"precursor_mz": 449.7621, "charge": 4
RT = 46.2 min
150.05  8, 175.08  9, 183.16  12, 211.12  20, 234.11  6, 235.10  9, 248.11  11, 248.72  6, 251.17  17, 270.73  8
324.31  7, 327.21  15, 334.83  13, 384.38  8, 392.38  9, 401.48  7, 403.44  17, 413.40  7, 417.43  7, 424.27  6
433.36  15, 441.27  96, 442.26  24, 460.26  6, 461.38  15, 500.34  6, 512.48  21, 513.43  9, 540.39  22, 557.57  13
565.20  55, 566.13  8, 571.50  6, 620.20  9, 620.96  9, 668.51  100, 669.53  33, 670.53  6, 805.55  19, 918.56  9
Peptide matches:
1. RGINVQPIIHPAVPER - 0.99
Modified residues: none | Theoretical neutral mass: 1795.0217 Da | Precursor error: -1.3 ppm | Bond coverage: 9 of 15 | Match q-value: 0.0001 | Protein match: 8-amino-7-oxononanoate synthase (rkpG, A0A1S1P5A9) | Protein's organism: Methylorubrum extorquens | Observed mass: 1795.019 Da | Order not shown by the fragments: R1-I3, Q6-I8, H10-P11, P14-E15
What each peak is:
175.08,y1 +R
401.48,y3 +PE
500.34,y4 +V
571.50,y5 +A
805.55,y7 +HP
918.56,y8 +I
327.21,b3 +RGI
441.27,b4 +N
540.39,b5 +V
270.73,b5^2
433.36,b12^3
424.27,b4-NH3
413.40,a4
334.83,b6^2 or y6^2
403.44,y7^2 or b11-H2O^3
565.20,y10^2 or b10^2
668.51,y6 or b6
442.26,b4 13C

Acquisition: Sample: Methylorubrum extorquens PA1. Recorded for this sample: strain: PA1; material: bacterial cells. Cleavage enzyme: trypsin. Acquisition details: instrument Orbitrap Fusion, fragmentation HCD. The fragment scans are low resolution (about ±0.5 m/z).